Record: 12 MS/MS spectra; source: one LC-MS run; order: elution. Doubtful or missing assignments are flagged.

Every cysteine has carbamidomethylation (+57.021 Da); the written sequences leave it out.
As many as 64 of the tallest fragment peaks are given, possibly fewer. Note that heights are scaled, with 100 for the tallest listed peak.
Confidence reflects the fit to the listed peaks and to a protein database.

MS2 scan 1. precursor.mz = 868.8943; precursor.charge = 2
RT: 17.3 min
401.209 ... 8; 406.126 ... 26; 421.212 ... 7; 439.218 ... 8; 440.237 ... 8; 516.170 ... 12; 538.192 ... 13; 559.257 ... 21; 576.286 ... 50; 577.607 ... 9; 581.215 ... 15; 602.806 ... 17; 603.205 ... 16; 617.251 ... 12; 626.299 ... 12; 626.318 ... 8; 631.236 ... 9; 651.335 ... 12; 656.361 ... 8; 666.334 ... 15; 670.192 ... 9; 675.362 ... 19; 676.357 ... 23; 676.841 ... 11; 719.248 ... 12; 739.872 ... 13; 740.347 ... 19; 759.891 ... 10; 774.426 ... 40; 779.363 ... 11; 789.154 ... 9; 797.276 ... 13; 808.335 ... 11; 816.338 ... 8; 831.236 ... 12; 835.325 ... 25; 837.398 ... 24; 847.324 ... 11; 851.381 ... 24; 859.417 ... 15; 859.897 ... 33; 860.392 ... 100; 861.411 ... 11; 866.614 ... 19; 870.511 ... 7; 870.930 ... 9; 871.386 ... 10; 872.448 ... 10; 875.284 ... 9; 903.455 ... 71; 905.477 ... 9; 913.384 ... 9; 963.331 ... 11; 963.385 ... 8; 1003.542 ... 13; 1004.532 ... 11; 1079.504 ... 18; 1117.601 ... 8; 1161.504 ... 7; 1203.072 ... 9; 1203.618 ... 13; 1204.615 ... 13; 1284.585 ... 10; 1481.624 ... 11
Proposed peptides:
#1 EEM[+15.9949]QSNVEVVHTYR (fairly high, 90%)
Monoisotopic mass: 1735.7835 Da
Precursor error: -5.5 ppm
Backbone bonds with an ion: 6 of 13
Precursor neutral mass: 1735.774 Da
Order taken from the database: E1-M3, S5-V7, H11-R14
What each peak is: 406.126: b3+ | 421.212: y3-H2O+ | 516.170: b4-H2O+ | 559.257: y4-NH3+ | 576.286: y4+ | 603.205: b5-H2O+ | 666.334: y11++ | 675.362: y5+ | 774.426: y6+ | 859.897: precursor-H2O++ | 860.392: precursor-NH3++ | 903.455: y7+ | 963.385: b8+ | 1161.504: b10+ | 1203.618: y10+ | 1204.615: y10+ isotope

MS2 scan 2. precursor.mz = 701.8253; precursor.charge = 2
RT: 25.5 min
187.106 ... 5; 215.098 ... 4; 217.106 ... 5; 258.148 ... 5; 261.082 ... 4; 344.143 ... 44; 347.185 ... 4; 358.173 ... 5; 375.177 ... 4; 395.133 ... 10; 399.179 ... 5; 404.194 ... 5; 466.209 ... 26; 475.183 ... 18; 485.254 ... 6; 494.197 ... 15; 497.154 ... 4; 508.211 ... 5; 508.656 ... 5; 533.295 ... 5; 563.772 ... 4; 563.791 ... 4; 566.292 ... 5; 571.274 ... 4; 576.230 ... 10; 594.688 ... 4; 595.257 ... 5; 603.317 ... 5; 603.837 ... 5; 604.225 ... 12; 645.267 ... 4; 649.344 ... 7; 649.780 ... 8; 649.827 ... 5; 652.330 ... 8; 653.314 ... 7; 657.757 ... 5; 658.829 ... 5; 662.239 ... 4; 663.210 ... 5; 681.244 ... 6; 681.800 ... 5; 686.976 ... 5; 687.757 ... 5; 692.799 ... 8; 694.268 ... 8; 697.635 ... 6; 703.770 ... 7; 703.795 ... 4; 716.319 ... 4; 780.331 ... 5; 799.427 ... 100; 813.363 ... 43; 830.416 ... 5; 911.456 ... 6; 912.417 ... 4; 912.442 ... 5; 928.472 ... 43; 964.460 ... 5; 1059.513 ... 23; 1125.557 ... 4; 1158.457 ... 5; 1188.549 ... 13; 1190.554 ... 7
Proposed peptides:
#1 DVEMEPVQQAEK (fairly high, 90%)
Monoisotopic mass: 1401.6446 Da
Precursor error: -6.1 ppm
Backbone bonds with an ion: 4 of 11
Precursor neutral mass: 1401.636 Da
Order taken from the database: D1-V2, P6-K12
What each peak is: 187.106: a2+ | 344.143: b3+ | 475.183: b4+ | 576.230: a5+ | 604.225: b5+ | 799.427: y7+ | 928.472: y8+ | 1059.513: y9+ | 1188.549: y10+

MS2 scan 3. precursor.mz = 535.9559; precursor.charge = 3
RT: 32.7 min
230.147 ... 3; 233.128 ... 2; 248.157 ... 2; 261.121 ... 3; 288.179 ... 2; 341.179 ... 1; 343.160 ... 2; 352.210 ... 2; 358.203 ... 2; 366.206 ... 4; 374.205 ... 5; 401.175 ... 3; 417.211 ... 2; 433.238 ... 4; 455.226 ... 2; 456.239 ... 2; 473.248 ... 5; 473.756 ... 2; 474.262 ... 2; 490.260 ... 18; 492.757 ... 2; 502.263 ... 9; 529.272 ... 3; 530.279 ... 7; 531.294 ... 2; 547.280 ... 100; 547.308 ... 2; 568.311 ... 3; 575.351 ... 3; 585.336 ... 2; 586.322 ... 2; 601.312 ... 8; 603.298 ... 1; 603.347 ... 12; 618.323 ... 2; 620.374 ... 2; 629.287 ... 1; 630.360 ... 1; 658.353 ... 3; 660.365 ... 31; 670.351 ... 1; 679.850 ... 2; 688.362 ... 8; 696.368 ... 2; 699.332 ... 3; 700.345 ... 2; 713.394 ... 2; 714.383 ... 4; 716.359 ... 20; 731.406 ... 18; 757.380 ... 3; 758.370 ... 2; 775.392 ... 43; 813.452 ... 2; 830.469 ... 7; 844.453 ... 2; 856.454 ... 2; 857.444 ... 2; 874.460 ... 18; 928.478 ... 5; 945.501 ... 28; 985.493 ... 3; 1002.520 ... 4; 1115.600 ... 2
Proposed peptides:
#1 TKPYIQVDIGGGQTK at M+1 (fairly high, 90%)
Monoisotopic mass: 1603.8570 Da
Backbone bonds with an ion: 10 of 14
Precursor neutral mass: 1604.846 Da (M+1 peak)
Order taken from the database: T1-K2, P3-Y4, G12-Q13, T14-K15
What each peak is: 230.147: b2+ | 233.128: int(PY-CO) | 248.157: y2+ | 261.121: int(PY) | 343.160: int(QVD) | 358.203: y3-H2O+ | 366.206: b6++ | 374.205: int(PYI) | 433.238: y4+ | 473.248: b8++ | 490.260: b4+ | 492.757: y10-H2O++ | 502.263: int(PYIQ) | 529.272: y6-H2O+ | 530.279: y6-H2O+ isotope | 547.280: y6+ | 575.351: a5+ | 585.336: b5-H2O+ | 586.322: b5-NH3+ | 603.347: b5+ | 660.365: y7+ | 670.351: b13-H2O++ | 679.850: y13-NH3++ | 688.362: y13++ | 713.394: b6-H2O+ | 714.383: b6-NH3+ | 716.359: int(PYIQVD) | 731.406: b6+ | 757.380: y8-H2O+ | 758.370: y8-NH3+ | 775.392: y8+ | 813.452: b7-NH3+ | 830.469: b7+ | 856.454: y9-H2O+ | 874.460: y9+ | 928.478: b8-NH3+ | 945.501: b8+ | 985.493: y10-NH3+ | 1002.520: y10+ | 1115.600: b10+

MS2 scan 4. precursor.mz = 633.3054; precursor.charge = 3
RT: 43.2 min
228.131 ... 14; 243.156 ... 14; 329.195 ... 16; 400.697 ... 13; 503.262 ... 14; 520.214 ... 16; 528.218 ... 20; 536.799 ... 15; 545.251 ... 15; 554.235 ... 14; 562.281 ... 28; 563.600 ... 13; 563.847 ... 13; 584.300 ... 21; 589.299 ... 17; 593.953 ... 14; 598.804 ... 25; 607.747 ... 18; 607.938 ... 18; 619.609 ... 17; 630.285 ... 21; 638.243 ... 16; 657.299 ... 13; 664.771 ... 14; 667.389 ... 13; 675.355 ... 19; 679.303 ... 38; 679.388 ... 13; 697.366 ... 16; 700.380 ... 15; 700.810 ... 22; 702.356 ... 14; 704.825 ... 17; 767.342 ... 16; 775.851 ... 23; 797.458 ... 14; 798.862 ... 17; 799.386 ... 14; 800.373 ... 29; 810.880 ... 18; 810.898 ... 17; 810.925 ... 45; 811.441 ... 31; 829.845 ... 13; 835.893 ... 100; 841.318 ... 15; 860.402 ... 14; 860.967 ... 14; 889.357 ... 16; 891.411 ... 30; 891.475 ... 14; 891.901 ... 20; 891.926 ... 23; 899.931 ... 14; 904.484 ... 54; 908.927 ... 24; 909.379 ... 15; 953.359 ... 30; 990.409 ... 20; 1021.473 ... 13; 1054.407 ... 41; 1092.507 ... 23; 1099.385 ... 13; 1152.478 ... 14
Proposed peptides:
#1 VQAELQHCWALQMQR (high, 99%)
Monoisotopic mass: 1896.9087 Da
Precursor error: -7.5 ppm
Backbone bonds with an ion: 7 of 14
Precursor neutral mass: 1896.894 Da
Order taken from the database: E4-L5, Q6-H7, C8-A10, Q12-R15
What each peak is: 228.131: b2+ | 545.251: y4-NH3+ | 562.281: y4+ | 675.355: y5+ | 679.303: y10++ | 800.373: y12++ | 835.893: y13++ | 891.411: y14-NH3++ | 899.931: y14++ | 1092.507: y8+

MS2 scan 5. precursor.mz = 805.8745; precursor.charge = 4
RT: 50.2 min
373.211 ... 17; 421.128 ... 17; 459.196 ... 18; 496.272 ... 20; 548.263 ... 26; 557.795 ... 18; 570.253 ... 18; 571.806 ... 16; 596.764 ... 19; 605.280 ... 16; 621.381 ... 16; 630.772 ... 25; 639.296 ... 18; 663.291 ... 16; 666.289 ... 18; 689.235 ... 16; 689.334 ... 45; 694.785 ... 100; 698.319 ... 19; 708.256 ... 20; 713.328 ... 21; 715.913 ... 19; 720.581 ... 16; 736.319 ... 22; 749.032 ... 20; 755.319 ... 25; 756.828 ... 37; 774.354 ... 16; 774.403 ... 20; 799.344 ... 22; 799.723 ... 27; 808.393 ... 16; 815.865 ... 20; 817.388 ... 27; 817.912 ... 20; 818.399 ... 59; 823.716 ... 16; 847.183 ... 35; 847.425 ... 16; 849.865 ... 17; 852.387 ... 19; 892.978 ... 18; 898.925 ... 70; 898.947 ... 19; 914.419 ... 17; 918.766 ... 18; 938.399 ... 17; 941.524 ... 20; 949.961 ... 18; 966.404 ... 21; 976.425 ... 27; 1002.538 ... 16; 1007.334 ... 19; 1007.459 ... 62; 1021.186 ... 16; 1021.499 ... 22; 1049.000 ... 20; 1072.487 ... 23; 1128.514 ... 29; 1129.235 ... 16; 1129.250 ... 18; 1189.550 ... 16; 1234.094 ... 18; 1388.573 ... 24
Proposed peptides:
#1 FISEYDPNLEDTYSSEETVDHQPVHLR (low, 60%)
Precursor neutral mass: 3219.469 Da
What each peak is: 621.381: y5+ | 755.319: b6+ | 808.393: y14-H2O++ | 817.388: y14++ | 852.387: b7+ | 898.925: y15++ | 966.404: b8+

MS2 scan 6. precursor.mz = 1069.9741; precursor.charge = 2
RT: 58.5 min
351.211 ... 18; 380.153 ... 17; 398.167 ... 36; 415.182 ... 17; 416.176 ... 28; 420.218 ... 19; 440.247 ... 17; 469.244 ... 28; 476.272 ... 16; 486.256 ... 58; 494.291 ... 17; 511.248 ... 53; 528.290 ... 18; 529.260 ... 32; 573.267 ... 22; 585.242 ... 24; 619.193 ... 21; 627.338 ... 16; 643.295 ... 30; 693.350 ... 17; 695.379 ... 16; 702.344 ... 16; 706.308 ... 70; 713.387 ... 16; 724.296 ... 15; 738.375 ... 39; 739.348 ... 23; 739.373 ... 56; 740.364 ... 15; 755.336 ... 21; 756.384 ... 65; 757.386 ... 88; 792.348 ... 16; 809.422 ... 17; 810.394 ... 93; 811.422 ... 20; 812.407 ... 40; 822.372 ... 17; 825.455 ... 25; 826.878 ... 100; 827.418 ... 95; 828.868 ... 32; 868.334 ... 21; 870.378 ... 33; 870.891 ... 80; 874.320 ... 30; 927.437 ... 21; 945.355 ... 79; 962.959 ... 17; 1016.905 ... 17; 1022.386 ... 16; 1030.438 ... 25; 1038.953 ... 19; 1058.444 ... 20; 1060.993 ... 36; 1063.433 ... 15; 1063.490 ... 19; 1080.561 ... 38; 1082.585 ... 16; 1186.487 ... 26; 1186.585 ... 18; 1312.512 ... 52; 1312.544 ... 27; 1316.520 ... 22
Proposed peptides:
#1 EANTLNLAPYDACWNACR (fairly high, 90%)
Monoisotopic mass: 2137.9310 Da
Precursor error: +1.3 ppm
Backbone bonds with an ion: 6 of 17
Precursor neutral mass: 2137.934 Da
Order taken from the database: E1-T4, P9-C13, W14-R18
What each peak is: 398.167: b4-H2O+ | 416.176: b4+ | 511.248: b5-H2O+ | 529.260: b5+ | 643.295: b6+ | 706.308: y5+ | 738.375: b7-H2O+ | 739.348: b7-NH3+ | 756.384: b7+ | 810.394: b8-NH3+ | 827.418: b8+ | 1312.512: y10+
Probably co-isolated: VDALSPQLQQLACECYSR, charge 2, m/z 1069.50; its peaks: 486.256: b5+ | 585.242: y4+ | 945.355: y7+ | 1080.561: b10+ | 1186.487: y9+

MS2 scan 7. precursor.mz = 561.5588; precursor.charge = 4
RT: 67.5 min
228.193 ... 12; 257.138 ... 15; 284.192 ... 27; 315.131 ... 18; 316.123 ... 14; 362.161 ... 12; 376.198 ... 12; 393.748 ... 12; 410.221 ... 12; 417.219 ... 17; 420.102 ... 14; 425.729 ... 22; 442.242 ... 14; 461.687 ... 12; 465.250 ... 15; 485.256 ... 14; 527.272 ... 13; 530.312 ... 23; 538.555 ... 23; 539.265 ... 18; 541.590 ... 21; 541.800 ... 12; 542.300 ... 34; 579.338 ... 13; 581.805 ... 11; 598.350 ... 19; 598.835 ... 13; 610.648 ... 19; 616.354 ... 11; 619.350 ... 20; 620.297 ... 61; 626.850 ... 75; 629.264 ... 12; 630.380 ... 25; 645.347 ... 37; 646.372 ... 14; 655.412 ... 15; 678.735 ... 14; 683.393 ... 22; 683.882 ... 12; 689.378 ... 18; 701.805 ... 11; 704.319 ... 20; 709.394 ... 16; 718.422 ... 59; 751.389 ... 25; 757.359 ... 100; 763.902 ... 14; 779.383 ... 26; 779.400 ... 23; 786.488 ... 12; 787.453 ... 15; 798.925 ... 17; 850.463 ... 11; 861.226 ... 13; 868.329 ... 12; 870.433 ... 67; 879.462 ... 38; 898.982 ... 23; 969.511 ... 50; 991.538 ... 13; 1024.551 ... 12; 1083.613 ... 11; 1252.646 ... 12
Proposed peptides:
#1 VPLHSLACLGLLVLHDSDRK (high, 99%)
Monoisotopic mass: 2242.2256 Da
Precursor error: -8.7 ppm
Backbone bonds with an ion: 12 of 19
Precursor neutral mass: 2242.206 Da
Order taken from the database: V1-L3, S5-L6, D16-K20
What each peak is: 485.256: y8++ | 541.800: y9++ | 598.350: y10++ | 619.350: int(PLHSLA) | 620.297: y5+ | 626.850: y11++ | 645.347: y17+++ | 683.393: y12++ | 718.422: b7+ | 757.359: y6+ | 798.925: y14++ | 870.433: y7+ | 898.982: y16++ | 969.511: y8+ | 991.538: b9+

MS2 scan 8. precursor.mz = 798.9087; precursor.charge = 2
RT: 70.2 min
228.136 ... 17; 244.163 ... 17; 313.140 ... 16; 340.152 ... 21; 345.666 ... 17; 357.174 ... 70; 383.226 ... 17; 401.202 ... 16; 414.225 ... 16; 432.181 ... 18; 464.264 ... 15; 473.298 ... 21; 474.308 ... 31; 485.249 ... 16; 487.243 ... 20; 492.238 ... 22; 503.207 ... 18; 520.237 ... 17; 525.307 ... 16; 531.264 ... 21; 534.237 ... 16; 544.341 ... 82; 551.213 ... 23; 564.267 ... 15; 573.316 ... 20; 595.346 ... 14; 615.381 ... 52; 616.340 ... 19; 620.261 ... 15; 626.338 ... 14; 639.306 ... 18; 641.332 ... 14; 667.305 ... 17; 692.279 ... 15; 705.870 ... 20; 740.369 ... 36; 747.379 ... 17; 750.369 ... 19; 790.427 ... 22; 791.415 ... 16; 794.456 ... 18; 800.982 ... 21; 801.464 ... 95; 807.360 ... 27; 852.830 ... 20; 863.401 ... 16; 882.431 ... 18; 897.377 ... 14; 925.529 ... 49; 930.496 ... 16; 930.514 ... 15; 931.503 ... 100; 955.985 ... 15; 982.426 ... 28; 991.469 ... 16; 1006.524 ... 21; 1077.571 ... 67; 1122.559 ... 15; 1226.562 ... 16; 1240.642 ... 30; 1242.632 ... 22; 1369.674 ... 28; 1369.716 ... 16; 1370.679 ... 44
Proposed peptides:
#1 VQEYFEWAAQVVK (high, 99%)
Monoisotopic mass: 1595.7984 Da
Precursor error: +2.8 ppm
Backbone bonds with an ion: 7 of 12
Precursor neutral mass: 1595.803 Da
Order taken from the database: V1-Q2, A9-K13
What each peak is: 228.136: b2+ | 340.152: b3-NH3+ | 357.174: b3+ | 503.207: b4-NH3+ | 520.237: b4+ | 544.341: y5+ | 615.381: y6+ | 667.305: b5+ | 740.369: y12-H2O++ | 801.464: y7+ | 930.496: y8+ | 982.426: b7+ | 1077.571: y9+ | 1240.642: y10+ | 1369.674: y11+ | 1370.679: y11+ isotope

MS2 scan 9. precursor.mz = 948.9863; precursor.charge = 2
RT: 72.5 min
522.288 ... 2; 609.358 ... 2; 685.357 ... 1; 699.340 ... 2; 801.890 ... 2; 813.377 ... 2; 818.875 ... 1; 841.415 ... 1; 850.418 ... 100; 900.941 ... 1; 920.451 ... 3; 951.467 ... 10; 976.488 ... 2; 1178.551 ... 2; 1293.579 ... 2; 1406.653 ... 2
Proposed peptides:
#1 GLQQLASCLLNPNPSER (low, 60%)
Precursor neutral mass: 1895.958 Da
What each peak is: 699.340: y6+ | 813.377: y7+

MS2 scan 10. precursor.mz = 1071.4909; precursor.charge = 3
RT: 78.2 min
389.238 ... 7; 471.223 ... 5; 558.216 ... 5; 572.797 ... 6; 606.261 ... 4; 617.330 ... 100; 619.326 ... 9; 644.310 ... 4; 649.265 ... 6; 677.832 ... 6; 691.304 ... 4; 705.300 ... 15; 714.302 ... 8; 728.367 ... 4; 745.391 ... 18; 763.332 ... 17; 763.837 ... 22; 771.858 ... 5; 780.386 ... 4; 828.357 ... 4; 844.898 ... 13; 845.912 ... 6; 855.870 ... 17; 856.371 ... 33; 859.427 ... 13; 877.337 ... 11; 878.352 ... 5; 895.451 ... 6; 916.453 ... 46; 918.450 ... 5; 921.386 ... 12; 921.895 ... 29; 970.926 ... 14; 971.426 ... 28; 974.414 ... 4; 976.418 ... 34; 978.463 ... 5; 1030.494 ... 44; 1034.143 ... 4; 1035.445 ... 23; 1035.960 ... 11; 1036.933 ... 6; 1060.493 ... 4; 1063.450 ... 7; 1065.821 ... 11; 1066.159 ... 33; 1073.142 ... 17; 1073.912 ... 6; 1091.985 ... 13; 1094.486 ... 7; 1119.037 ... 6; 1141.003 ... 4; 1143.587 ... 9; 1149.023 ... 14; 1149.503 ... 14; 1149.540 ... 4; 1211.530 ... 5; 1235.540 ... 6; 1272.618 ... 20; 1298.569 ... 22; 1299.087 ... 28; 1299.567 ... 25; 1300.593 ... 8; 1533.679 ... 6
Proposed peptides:
#1 HGFESGDFVSFSEVQGMVELNGNQPMEIK (high, 99%)
Monoisotopic mass: 3211.4591 Da
Precursor error: -2.5 ppm
Backbone bonds with an ion: 16 of 28
Precursor neutral mass: 3211.451 Da
Order taken from the database: H1-F8, F11-V14, P25-M26, E27-I28
What each peak is: 389.238: y3+ | 471.223: int(PMEI) | 617.330: y5+ | 677.832: y12-NH3++ | 728.367: y6-NH3+ | 745.391: y6+ | 763.332: b14++ | 763.837: b14++ isotope | 771.858: y14-NH3++ | 780.386: y14++ | 855.870: b16++ | 856.371: b16++ isotope | 859.427: y7+ | 877.337: b8+ | 916.453: y8+ | 921.386: b17++ | 970.926: b18++ | 971.426: b18++ isotope | 976.418: b9+ | 1030.494: y9+ | 1035.445: b19++ | 1063.450: b10+ | 1065.821: precursor-NH3+++ | 1066.159: precursor-NH3+++ isotope | 1091.985: b20++ | 1119.037: y20++ | 1143.587: y10+ | 1149.023: b21++ | 1272.618: y11+ | 1298.569: b24++ | 1533.679: b28++

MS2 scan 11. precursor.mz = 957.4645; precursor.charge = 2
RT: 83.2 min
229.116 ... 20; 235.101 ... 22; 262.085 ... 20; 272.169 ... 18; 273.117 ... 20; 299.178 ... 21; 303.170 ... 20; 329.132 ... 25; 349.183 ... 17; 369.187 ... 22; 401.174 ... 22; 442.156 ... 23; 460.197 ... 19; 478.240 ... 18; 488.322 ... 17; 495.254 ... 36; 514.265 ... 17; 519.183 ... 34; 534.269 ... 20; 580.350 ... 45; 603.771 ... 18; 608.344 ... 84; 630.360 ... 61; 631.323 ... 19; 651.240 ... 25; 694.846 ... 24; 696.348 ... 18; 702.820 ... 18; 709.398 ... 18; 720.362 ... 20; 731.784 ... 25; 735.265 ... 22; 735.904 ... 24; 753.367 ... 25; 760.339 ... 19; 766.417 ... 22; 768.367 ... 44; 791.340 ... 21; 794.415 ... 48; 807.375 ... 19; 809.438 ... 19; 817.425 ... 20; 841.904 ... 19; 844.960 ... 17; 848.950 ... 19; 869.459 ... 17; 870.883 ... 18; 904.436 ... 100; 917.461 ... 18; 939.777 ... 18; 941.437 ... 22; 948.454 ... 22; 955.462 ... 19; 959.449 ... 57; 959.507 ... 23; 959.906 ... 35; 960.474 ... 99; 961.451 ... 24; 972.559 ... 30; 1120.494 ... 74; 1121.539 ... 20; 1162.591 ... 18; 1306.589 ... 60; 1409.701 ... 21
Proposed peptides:
#1 SFIFLWCGSGEGLDLGR (fairly high, 90%)
Monoisotopic mass: 1912.9142 Da
Precursor error: +0.1 ppm
Backbone bonds with an ion: 5 of 16
Precursor neutral mass: 1912.914 Da
Order taken from the database: S1-F4, G8-E11, G12-R17
What each peak is: 495.254: b4+ | 580.350: a5+ | 608.344: b5+ | 630.360: y6+ | 794.415: b6+ | 948.454: precursor-H2O++ | 960.474: y10+ | 1120.494: y11+ | 1306.589: y12+

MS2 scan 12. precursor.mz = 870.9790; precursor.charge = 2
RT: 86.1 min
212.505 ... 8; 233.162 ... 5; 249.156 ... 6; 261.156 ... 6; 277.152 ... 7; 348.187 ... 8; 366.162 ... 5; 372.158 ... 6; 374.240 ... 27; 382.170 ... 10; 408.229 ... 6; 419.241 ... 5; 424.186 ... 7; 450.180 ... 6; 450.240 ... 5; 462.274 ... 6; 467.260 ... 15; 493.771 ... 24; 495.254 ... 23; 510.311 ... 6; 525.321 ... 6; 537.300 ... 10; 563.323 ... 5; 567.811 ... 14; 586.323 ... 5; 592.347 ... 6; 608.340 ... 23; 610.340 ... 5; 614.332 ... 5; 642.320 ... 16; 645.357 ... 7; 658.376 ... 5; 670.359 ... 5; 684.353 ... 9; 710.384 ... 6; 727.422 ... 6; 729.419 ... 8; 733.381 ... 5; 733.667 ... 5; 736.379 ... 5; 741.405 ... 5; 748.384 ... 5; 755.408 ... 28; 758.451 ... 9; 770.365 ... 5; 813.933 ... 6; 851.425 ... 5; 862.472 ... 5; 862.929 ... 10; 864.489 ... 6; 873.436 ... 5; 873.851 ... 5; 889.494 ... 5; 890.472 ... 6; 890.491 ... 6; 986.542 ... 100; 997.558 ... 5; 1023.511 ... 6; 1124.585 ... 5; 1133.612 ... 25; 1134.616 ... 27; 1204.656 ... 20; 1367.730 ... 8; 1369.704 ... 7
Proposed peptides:
#1 FIIYAFPMLNITAAR (high, 99%)
Monoisotopic mass: 1739.9433 Da
Precursor error: +0.1 ppm
Backbone bonds with an ion: 8 of 14
Precursor neutral mass: 1739.943 Da
Order taken from the database: F1-I2, N10-R15
What each peak is: 233.162: a2+ | 249.156: int(IY-CO) | 261.156: b2+ | 277.152: int(IY) | 348.187: int(IYA) | 374.240: b3+ | 493.771: y9++ | 495.254: int(IYAF) | 537.300: b4+ | 608.340: b5+ | 645.357: y6+ | 670.359: int(PMLNIT) | 684.353: y12++ | 755.408: b6+ | 758.451: y7+ | 862.472: precursor-NH3++ | 889.494: y8+ | 890.491: y8+ isotope | 986.542: y9+ | 1133.612: y10+ | 1134.616: y10+ isotope | 1204.656: y11+ | 1367.730: y12+

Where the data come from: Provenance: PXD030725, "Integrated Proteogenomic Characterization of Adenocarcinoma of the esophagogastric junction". The origin of the sample is Homo sapiens. Sample details: material: esophagogastric junction tissue. The proteins were cleaved with trypsin. Acquisition instrument: autoflex.